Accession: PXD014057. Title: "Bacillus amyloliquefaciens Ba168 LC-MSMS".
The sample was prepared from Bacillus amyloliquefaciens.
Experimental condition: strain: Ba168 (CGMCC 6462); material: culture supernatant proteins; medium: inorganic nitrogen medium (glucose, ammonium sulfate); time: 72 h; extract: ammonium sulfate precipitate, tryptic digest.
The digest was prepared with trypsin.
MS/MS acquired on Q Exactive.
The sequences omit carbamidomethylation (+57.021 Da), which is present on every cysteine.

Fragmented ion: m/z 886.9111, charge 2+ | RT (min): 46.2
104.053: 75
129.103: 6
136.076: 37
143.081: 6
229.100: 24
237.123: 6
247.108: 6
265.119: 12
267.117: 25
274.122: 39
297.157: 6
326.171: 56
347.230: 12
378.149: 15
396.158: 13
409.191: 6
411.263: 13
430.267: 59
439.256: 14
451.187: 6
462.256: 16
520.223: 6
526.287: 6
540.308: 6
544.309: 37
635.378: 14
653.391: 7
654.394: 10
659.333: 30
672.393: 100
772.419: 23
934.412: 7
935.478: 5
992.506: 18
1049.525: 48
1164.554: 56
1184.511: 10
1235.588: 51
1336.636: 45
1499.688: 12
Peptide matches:
1. AAMYTADGGYIDNPSVK (99%)
Mods: none
Molecular formula: C77H117N19O27S
Calculated mass: 1771.8087 Da
Error: -0.6 ppm
Share of listed intensity explained: 64%
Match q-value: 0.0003
Measured neutral mass: 1771.808 Da
Matched peaks:
430.267 y4
544.309 y5
659.333 y6
772.419 y7
935.478 y8
992.506 y9
1049.525 y10
1164.554 y11
1235.588 y12
1336.636 y13
1499.688 y14
143.081 b2
274.122 b3
129.103 y1-H2O
520.223 b5-H2O
237.123 YT-CO internal
247.108 YT-H2O internal
265.119 YT internal
378.149 MYT-H2O internal
396.158 MYT internal
104.053 imm(M)
136.076 imm(Y)